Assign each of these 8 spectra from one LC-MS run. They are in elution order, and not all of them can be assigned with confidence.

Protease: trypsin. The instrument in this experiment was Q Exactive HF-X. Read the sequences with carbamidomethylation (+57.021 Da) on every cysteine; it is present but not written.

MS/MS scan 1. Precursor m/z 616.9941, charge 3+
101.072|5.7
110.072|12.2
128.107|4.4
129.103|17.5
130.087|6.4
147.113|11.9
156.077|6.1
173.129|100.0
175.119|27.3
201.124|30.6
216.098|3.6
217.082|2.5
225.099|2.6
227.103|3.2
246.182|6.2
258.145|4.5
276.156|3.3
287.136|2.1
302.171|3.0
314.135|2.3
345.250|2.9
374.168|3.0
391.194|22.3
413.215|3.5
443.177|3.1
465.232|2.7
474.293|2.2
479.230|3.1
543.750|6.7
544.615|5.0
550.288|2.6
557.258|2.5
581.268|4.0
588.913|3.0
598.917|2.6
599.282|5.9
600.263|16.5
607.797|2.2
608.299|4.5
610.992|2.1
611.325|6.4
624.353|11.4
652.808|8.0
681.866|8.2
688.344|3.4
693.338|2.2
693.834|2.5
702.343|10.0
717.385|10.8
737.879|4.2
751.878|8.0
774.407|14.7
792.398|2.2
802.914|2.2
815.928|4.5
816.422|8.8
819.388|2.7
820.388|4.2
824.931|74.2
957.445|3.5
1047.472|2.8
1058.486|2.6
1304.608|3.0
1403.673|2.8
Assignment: TVTNADGRTETTKEVVK [0.99]
Interpreted peaks:
101.072|5.7 n/a
110.072|12.2 n/a
128.107|4.4 n/a
129.103|17.5 y1-H2O
130.087|6.4 y1-NH3
147.113|11.9 y1
156.077|6.1 n/a
173.129|100.0 y3++
175.119|27.3 n/a
201.124|30.6 b2
216.098|3.6 TN internal
217.082|2.5 n/a
225.099|2.6 n/a
227.103|3.2 n/a
246.182|6.2 y2
258.145|4.5 KE internal
276.156|3.3 n/a
287.136|2.1 TNA internal
302.171|3.0 b3
314.135|2.3 n/a
345.250|2.9 y3
374.168|3.0 n/a
391.194|22.3 n/a
413.215|3.5 n/a
443.177|3.1 n/a
465.232|2.7 n/a
474.293|2.2 y4
479.230|3.1 n/a
543.750|6.7 n/a
544.615|5.0 n/a
550.288|2.6 y15+++
557.258|2.5 n/a
581.268|4.0 n/a
588.913|3.0 n/a
598.917|2.6 n/a
599.282|5.9 n/a
600.263|16.5 n/a
607.797|2.2 n/a
608.299|4.5 n/a
610.992|2.1 precursor-H2O+++
611.325|6.4 precursor-NH3+++
624.353|11.4 y11++
652.808|8.0 n/a
681.866|8.2 y12++
688.344|3.4 b13++
693.338|2.2 n/a
693.834|2.5 n/a
702.343|10.0 n/a
717.385|10.8 y13++
737.879|4.2 n/a
751.878|8.0 n/a
774.407|14.7 y14++
792.398|2.2 n/a
802.914|2.2 n/a
815.928|4.5 y15-H2O++
816.422|8.8 y15-NH3++
819.388|2.7 n/a
820.388|4.2 n/a
824.931|74.2 y15++
957.445|3.5 n/a
1047.472|2.8 n/a
1058.486|2.6 n/a
1304.608|3.0 n/a
1403.673|2.8 n/a

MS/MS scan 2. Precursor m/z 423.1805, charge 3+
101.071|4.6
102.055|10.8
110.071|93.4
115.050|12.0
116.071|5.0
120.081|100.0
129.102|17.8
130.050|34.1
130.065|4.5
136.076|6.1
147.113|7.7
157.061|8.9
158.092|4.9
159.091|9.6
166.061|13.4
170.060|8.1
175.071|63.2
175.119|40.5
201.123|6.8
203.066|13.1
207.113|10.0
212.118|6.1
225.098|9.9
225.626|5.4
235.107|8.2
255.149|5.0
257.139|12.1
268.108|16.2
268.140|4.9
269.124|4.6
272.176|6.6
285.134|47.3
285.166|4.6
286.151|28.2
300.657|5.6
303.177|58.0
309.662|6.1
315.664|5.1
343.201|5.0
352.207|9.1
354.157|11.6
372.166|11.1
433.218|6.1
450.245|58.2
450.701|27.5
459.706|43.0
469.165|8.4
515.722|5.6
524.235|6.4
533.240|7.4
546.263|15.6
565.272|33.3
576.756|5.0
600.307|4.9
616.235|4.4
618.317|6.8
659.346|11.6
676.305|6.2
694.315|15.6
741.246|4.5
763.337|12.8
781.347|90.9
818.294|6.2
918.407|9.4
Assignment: DSFHSEDFQR [0.99]
Interpreted peaks:
101.071|4.6 imm Q
102.055|10.8 imm E
110.071|93.4 imm H
115.050|12.0 n/a
116.071|5.0 n/a
120.081|100.0 imm F
129.102|17.8 n/a
130.050|34.1 n/a
130.065|4.5 n/a
136.076|6.1 n/a
147.113|7.7 n/a
157.061|8.9 n/a
158.092|4.9 y1-NH3
159.091|9.6 n/a
166.061|13.4 n/a
170.060|8.1 n/a
175.071|63.2 a2
175.119|40.5 y1
201.123|6.8 n/a
203.066|13.1 b2
207.113|10.0 SF-CO internal
212.118|6.1 n/a
225.098|9.9 HS internal
225.626|5.4 y3++
235.107|8.2 SF internal
255.149|5.0 n/a
257.139|12.1 FH-CO internal
268.108|16.2 n/a
268.140|4.9 n/a
269.124|4.6 n/a
272.176|6.6 n/a
285.134|47.3 FH internal
285.166|4.6 y2-H2O
286.151|28.2 y2-NH3
300.657|5.6 n/a
303.177|58.0 y2
309.662|6.1 n/a
315.664|5.1 n/a
343.201|5.0 n/a
352.207|9.1 n/a
354.157|11.6 SFH-H2O internal
372.166|11.1 SFH internal
433.218|6.1 y3-NH3
450.245|58.2 y3
450.701|27.5 y7-H2O++
459.706|43.0 y7++
469.165|8.4 HSED internal
515.722|5.6 n/a
524.235|6.4 y8-H2O++
533.240|7.4 y8++
546.263|15.6 n/a
565.272|33.3 y4
576.756|5.0 y9++
600.307|4.9 n/a
616.235|4.4 n/a
618.317|6.8 n/a
659.346|11.6 n/a
676.305|6.2 y5-H2O
694.315|15.6 y5
741.246|4.5 n/a
763.337|12.8 y6-H2O
781.347|90.9 y6
818.294|6.2 b7
918.407|9.4 y7

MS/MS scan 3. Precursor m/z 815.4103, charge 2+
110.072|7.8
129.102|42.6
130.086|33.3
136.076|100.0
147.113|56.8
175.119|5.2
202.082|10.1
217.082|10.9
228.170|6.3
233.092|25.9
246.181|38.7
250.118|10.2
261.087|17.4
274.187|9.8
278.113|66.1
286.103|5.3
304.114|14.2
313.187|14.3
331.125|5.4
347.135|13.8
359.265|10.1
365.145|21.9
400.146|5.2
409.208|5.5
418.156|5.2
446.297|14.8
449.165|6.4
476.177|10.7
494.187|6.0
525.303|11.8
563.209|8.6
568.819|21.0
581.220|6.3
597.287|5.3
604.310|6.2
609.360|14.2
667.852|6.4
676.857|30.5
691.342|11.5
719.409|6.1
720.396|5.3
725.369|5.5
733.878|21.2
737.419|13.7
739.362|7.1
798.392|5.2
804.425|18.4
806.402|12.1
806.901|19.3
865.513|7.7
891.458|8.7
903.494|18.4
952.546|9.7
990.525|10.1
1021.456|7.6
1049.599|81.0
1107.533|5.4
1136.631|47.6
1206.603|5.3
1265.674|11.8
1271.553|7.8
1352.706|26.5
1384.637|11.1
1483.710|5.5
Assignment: YNSESPSKQYSLVK [0.99]
Interpreted peaks:
110.072|7.8 n/a
129.102|42.6 y1-H2O
130.086|33.3 y1-NH3
136.076|100.0 imm Y
147.113|56.8 y1
175.119|5.2 n/a
202.082|10.1 NS internal
217.082|10.9 SE internal
228.170|6.3 y2-H2O
233.092|25.9 n/a
246.181|38.7 y2
250.118|10.2 a2
261.087|17.4 b2-NH3
274.187|9.8 n/a
278.113|66.1 b2
286.103|5.3 SES-H2O internal
304.114|14.2 SES internal
313.187|14.3 PSK internal
331.125|5.4 NSE internal
347.135|13.8 b3-H2O
359.265|10.1 y3
365.145|21.9 b3
400.146|5.2 n/a
409.208|5.5 n/a
418.156|5.2 NSES internal
446.297|14.8 y4
449.165|6.4 n/a
476.177|10.7 b4-H2O
494.187|6.0 b4
525.303|11.8 y9++
563.209|8.6 b5-H2O
568.819|21.0 y10++
581.220|6.3 b5
597.287|5.3 n/a
604.310|6.2 PSKQY internal
609.360|14.2 y5
667.852|6.4 y12-H2O++
676.857|30.5 y12++
691.342|11.5 PSKQYS internal
719.409|6.1 y6-H2O
720.396|5.3 y6-NH3
725.369|5.5 y13-NH3++
733.878|21.2 y13++
737.419|13.7 y6
739.362|7.1 n/a
798.392|5.2 n/a
804.425|18.4 n/a
806.402|12.1 precursor-H2O++
806.901|19.3 precursor-NH3++
865.513|7.7 y7
891.458|8.7 n/a
903.494|18.4 n/a
952.546|9.7 y8
990.525|10.1 n/a
1021.456|7.6 b9
1049.599|81.0 y9
1107.533|5.4 n/a
1136.631|47.6 y10
1206.603|5.3 n/a
1265.674|11.8 y11
1271.553|7.8 b11
1352.706|26.5 y12
1384.637|11.1 b12
1483.710|5.5 b13

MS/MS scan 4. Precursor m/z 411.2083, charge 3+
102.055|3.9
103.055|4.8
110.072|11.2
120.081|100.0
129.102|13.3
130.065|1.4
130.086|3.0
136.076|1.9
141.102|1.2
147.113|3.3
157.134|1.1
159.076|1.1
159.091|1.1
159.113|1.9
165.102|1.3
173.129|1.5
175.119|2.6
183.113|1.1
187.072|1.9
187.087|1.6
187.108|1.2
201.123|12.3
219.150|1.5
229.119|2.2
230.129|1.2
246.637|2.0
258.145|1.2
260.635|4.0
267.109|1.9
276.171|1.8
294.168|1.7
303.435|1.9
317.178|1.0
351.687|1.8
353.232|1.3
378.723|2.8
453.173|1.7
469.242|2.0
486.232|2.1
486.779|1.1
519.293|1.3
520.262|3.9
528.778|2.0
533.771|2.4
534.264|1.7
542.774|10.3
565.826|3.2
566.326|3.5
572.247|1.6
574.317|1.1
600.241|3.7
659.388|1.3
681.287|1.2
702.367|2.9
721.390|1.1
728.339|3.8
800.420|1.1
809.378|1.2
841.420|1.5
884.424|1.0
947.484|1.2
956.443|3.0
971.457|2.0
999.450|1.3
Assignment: LFSQGHDVSNK [0.75]
Interpreted peaks:
102.055|3.9 n/a
103.055|4.8 n/a
110.072|11.2 imm H
120.081|100.0 imm F
129.102|13.3 y1-H2O
130.065|1.4 n/a
130.086|3.0 y1-NH3
136.076|1.9 n/a
141.102|1.2 n/a
147.113|3.3 y1
157.134|1.1 n/a
159.076|1.1 n/a
159.091|1.1 n/a
159.113|1.9 VS-CO internal
165.102|1.3 n/a
173.129|1.5 n/a
175.119|2.6 n/a
183.113|1.1 n/a
187.072|1.9 n/a
187.087|1.6 n/a
187.108|1.2 VS internal
201.123|12.3 n/a
219.150|1.5 n/a
229.119|2.2 n/a
230.129|1.2 n/a
246.637|2.0 n/a
258.145|1.2 n/a
260.635|4.0 n/a
267.109|1.9 n/a
276.171|1.8 n/a
294.168|1.7 n/a
303.435|1.9 n/a
317.178|1.0 n/a
351.687|1.8 n/a
353.232|1.3 n/a
378.723|2.8 n/a
453.173|1.7 n/a
469.242|2.0 n/a
486.232|2.1 b9++
486.779|1.1 n/a
519.293|1.3 n/a
520.262|3.9 n/a
528.778|2.0 n/a
533.771|2.4 n/a
534.264|1.7 n/a
542.774|10.3 n/a
565.826|3.2 n/a
566.326|3.5 n/a
572.247|1.6 n/a
574.317|1.1 n/a
600.241|3.7 n/a
659.388|1.3 n/a
681.287|1.2 n/a
702.367|2.9 n/a
721.390|1.1 n/a
728.339|3.8 n/a
800.420|1.1 n/a
809.378|1.2 n/a
841.420|1.5 n/a
884.424|1.0 b8
947.484|1.2 n/a
956.443|3.0 n/a
971.457|2.0 b9
999.450|1.3 n/a

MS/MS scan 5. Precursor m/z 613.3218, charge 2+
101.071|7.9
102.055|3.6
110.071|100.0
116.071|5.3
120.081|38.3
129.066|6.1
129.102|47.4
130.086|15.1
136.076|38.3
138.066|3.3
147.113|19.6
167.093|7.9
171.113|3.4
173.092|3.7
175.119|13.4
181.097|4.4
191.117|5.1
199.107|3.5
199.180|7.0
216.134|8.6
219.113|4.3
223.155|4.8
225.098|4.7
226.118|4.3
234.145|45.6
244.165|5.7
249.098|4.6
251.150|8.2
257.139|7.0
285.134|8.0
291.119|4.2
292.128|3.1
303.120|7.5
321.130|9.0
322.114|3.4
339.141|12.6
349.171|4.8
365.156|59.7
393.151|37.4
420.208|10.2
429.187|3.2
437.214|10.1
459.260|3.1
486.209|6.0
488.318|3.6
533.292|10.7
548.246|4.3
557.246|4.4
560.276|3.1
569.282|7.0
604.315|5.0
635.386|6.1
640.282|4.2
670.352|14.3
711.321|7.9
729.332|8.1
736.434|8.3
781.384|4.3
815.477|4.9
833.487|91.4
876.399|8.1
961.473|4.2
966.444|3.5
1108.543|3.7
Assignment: (-17.03)-QSGHPTFLVTR [0.99]
Interpreted peaks:
101.071|7.9 imm Q
102.055|3.6 n/a
110.071|100.0 imm H
116.071|5.3 n/a
120.081|38.3 imm F
129.066|6.1 n/a
129.102|47.4 n/a
130.086|15.1 n/a
136.076|38.3 n/a
138.066|3.3 n/a
147.113|19.6 n/a
167.093|7.9 n/a
171.113|3.4 n/a
173.092|3.7 n/a
175.119|13.4 y1
181.097|4.4 n/a
191.117|5.1 n/a
199.107|3.5 n/a
199.180|7.0 n/a
216.134|8.6 n/a
219.113|4.3 n/a
223.155|4.8 n/a
225.098|4.7 n/a
226.118|4.3 n/a
234.145|45.6 n/a
244.165|5.7 n/a
249.098|4.6 n/a
251.150|8.2 n/a
257.139|7.0 n/a
285.134|8.0 n/a
291.119|4.2 n/a
292.128|3.1 n/a
303.120|7.5 n/a
321.130|9.0 n/a
322.114|3.4 n/a
339.141|12.6 n/a
349.171|4.8 n/a
365.156|59.7 a4
393.151|37.4 b4
420.208|10.2 n/a
429.187|3.2 n/a
437.214|10.1 n/a
459.260|3.1 PTFL internal
486.209|6.0 n/a
488.318|3.6 y4
533.292|10.7 n/a
548.246|4.3 n/a
557.246|4.4 n/a
560.276|3.1 n/a
569.282|7.0 n/a
604.315|5.0 precursor-H2O++
635.386|6.1 y5
640.282|4.2 n/a
670.352|14.3 n/a
711.321|7.9 n/a
729.332|8.1 n/a
736.434|8.3 y6
781.384|4.3 n/a
815.477|4.9 y7-H2O
833.487|91.4 y7
876.399|8.1 n/a
961.473|4.2 n/a
966.444|3.5 n/a
1108.543|3.7 n/a

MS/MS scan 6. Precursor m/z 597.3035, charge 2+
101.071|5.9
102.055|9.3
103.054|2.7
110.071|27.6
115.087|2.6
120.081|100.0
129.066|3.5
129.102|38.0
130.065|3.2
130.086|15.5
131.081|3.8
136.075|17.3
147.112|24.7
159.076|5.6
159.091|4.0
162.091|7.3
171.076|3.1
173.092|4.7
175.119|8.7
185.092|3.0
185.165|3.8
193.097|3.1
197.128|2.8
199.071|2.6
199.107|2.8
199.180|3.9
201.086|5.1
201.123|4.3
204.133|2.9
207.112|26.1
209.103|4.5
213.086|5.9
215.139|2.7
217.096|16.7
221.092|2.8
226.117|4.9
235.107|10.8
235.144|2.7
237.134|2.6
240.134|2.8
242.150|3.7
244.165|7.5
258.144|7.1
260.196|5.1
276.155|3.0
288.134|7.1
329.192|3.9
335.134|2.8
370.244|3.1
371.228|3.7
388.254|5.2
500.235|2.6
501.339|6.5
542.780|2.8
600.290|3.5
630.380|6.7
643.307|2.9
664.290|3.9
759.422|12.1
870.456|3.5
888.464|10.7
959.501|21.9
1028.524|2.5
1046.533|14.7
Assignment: FSAEEELQIK [0.99]
Interpreted peaks:
101.071|5.9 imm Q
102.055|9.3 imm E
103.054|2.7 n/a
110.071|27.6 n/a
115.087|2.6 n/a
120.081|100.0 imm F
129.066|3.5 n/a
129.102|38.0 y1-H2O
130.065|3.2 n/a
130.086|15.5 y1-NH3
131.081|3.8 SA-CO internal
136.075|17.3 n/a
147.112|24.7 y1
159.076|5.6 SA internal
159.091|4.0 n/a
162.091|7.3 n/a
171.076|3.1 n/a
173.092|4.7 AE-CO internal
175.119|8.7 n/a
185.092|3.0 n/a
185.165|3.8 n/a
193.097|3.1 n/a
197.128|2.8 n/a
199.071|2.6 n/a
199.107|2.8 n/a
199.180|3.9 n/a
201.086|5.1 AE internal
201.123|4.3 n/a
204.133|2.9 n/a
207.112|26.1 a2
209.103|4.5 n/a
213.086|5.9 n/a
215.139|2.7 n/a
217.096|16.7 b2-H2O
221.092|2.8 n/a
226.117|4.9 n/a
235.107|10.8 b2
235.144|2.7 n/a
237.134|2.6 n/a
240.134|2.8 n/a
242.150|3.7 LQ internal
244.165|7.5 n/a
258.144|7.1 n/a
260.196|5.1 y2
276.155|3.0 n/a
288.134|7.1 b3-H2O
329.192|3.9 n/a
335.134|2.8 n/a
370.244|3.1 y3-H2O
371.228|3.7 y3-NH3
388.254|5.2 y3
500.235|2.6 EELQ internal
501.339|6.5 y4
542.780|2.8 n/a
600.290|3.5 n/a
630.380|6.7 y5
643.307|2.9 n/a
664.290|3.9 n/a
759.422|12.1 y6
870.456|3.5 y7-H2O
888.464|10.7 y7
959.501|21.9 y8
1028.524|2.5 y9-H2O
1046.533|14.7 y9

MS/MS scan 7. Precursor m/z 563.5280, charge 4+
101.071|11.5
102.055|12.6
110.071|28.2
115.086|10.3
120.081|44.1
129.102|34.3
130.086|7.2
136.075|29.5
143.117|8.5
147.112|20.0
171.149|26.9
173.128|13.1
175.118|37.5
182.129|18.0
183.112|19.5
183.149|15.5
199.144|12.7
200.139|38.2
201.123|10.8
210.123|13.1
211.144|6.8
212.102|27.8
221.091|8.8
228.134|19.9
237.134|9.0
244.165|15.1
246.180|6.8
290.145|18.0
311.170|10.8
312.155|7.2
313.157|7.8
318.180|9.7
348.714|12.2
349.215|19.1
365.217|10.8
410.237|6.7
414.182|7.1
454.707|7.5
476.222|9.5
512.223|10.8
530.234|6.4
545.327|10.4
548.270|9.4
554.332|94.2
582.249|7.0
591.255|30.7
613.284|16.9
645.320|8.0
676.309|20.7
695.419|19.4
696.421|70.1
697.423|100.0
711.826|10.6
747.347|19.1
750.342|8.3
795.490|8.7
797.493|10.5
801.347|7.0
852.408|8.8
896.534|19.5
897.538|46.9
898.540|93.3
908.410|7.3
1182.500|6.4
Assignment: VVYGEPIAAGLGTDGTHHWDR [0.99]
Interpreted peaks:
101.071|11.5 n/a
102.055|12.6 imm E
110.071|28.2 imm H
115.086|10.3 n/a
120.081|44.1 n/a
129.102|34.3 n/a
130.086|7.2 n/a
136.075|29.5 imm Y
143.117|8.5 n/a
147.112|20.0 n/a
171.149|26.9 a2
173.128|13.1 n/a
175.118|37.5 y1
182.129|18.0 n/a
183.112|19.5 n/a
183.149|15.5 n/a
199.144|12.7 b2
200.139|38.2 n/a
201.123|10.8 n/a
210.123|13.1 n/a
211.144|6.8 n/a
212.102|27.8 n/a
221.091|8.8 n/a
228.134|19.9 GLG internal
237.134|9.0 n/a
244.165|15.1 n/a
246.180|6.8 n/a
290.145|18.0 y2
311.170|10.8 n/a
312.155|7.2 n/a
313.157|7.8 n/a
318.180|9.7 n/a
348.714|12.2 n/a
349.215|19.1 n/a
365.217|10.8 n/a
410.237|6.7 PIAAG internal
414.182|7.1 n/a
454.707|7.5 y7++
476.222|9.5 y3
512.223|10.8 y8++
530.234|6.4 n/a
545.327|10.4 n/a
548.270|9.4 b5
554.332|94.2 n/a
582.249|7.0 y10-H2O++
591.255|30.7 y10++
613.284|16.9 y4
645.320|8.0 b6
676.309|20.7 y12++
695.419|19.4 n/a
696.421|70.1 n/a
697.423|100.0 n/a
711.826|10.6 y13++
747.347|19.1 y14++
750.342|8.3 y5
795.490|8.7 n/a
797.493|10.5 n/a
801.347|7.0 n/a
852.408|8.8 y16++
896.534|19.5 n/a
897.538|46.9 n/a
898.540|93.3 n/a
908.410|7.3 y7
1182.500|6.4 n/a

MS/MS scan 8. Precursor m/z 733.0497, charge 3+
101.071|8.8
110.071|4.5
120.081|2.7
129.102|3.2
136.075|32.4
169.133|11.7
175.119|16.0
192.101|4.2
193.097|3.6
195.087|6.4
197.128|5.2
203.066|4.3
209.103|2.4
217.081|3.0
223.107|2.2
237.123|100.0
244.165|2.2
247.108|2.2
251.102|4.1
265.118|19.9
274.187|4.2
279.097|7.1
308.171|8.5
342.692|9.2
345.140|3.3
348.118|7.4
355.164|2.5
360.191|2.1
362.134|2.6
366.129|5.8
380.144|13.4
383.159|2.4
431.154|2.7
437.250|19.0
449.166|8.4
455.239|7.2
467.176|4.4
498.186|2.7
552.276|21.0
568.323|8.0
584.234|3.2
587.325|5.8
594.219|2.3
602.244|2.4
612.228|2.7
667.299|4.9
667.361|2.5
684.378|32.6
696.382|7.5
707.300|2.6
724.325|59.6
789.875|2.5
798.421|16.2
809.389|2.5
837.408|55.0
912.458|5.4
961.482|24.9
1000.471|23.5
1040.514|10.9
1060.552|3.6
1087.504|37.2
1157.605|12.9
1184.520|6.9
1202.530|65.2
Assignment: GHLFLQTDQPVYNPGQQVR [0.90]
Interpreted peaks:
101.071|8.8 imm Q
110.071|4.5 imm H
120.081|2.7 imm F
129.102|3.2 n/a
136.075|32.4 imm Y
169.133|11.7 n/a
175.119|16.0 y1
192.101|4.2 n/a
193.097|3.6 n/a
195.087|6.4 b2
197.128|5.2 n/a
203.066|4.3 n/a
209.103|2.4 n/a
217.081|3.0 n/a
223.107|2.2 n/a
237.123|100.0 n/a
244.165|2.2 n/a
247.108|2.2 n/a
251.102|4.1 n/a
265.118|19.9 n/a
274.187|4.2 y2
279.097|7.1 n/a
308.171|8.5 b3
342.692|9.2 y6++
345.140|3.3 QTD internal
348.118|7.4 n/a
355.164|2.5 n/a
360.191|2.1 PVY internal
362.134|2.6 n/a
366.129|5.8 n/a
380.144|13.4 n/a
383.159|2.4 n/a
431.154|2.7 n/a
437.250|19.0 n/a
449.166|8.4 n/a
455.239|7.2 b4
467.176|4.4 n/a
498.186|2.7 n/a
552.276|21.0 n/a
568.323|8.0 b5
584.234|3.2 n/a
587.325|5.8 y5
594.219|2.3 n/a
602.244|2.4 n/a
612.228|2.7 n/a
667.299|4.9 n/a
667.361|2.5 n/a
684.378|32.6 y6
696.382|7.5 b6
707.300|2.6 n/a
724.325|59.6 n/a
789.875|2.5 n/a
798.421|16.2 y7
809.389|2.5 n/a
837.408|55.0 n/a
912.458|5.4 b8
961.482|24.9 y8
1000.471|23.5 n/a
1040.514|10.9 b9
1060.552|3.6 y9
1087.504|37.2 n/a
1157.605|12.9 y10
1184.520|6.9 n/a
1202.530|65.2 n/a
Likely interfering peptide: TYDSYLGDDYVR, 2+, precursor 733.82. Ions: 265.118 (b2), 380.144 (b3), 437.250 (y3), 467.176 (b4), 552.276 (y4), 667.299 (y5), 724.325 (y6), 837.408 (y7), 1000.471 (y8), 1087.504 (y9), 1202.530 (y10)